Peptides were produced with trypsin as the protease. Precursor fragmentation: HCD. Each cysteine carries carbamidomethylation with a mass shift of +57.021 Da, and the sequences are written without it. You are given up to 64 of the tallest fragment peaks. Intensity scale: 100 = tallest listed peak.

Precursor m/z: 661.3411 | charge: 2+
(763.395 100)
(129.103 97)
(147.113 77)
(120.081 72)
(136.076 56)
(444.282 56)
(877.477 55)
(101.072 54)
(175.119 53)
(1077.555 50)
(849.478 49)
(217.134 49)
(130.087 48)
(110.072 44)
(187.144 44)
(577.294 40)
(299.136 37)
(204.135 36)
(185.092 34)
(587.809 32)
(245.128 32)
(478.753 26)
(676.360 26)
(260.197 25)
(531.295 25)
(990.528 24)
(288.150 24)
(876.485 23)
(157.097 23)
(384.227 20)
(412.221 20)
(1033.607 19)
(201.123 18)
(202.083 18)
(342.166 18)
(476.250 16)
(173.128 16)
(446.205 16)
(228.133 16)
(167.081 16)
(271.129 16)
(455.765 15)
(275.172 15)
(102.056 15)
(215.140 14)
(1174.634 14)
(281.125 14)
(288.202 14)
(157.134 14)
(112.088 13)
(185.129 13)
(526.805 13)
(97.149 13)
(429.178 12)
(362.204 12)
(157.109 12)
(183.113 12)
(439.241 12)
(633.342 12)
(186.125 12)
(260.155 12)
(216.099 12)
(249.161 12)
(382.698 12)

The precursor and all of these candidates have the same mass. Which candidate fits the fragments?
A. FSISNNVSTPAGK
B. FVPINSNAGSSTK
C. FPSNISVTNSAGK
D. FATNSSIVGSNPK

C = FPSNISVTNSAGK. b and y ions matched: 4 for A, 2 for B, 14 for C and 2 for D.

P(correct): 0.99
Assignments:
imm(F): 120.081
y1-18: 129.103
y1-17: 130.087
y1: 147.113
y2-18: 186.125
y2: 204.135
internal SAG: 216.099
a2: 217.134
b2: 245.128
y3: 275.172
internal PSN-18: 281.125
internal PSN: 299.136
y4: 362.204
internal PSNI: 412.221
b4-17: 429.178
b4: 446.205
y5: 476.250
y6: 577.294
y12(2+): 587.809
y7: 676.360
y8: 763.395
y9: 876.485
y10: 990.528
y11: 1077.555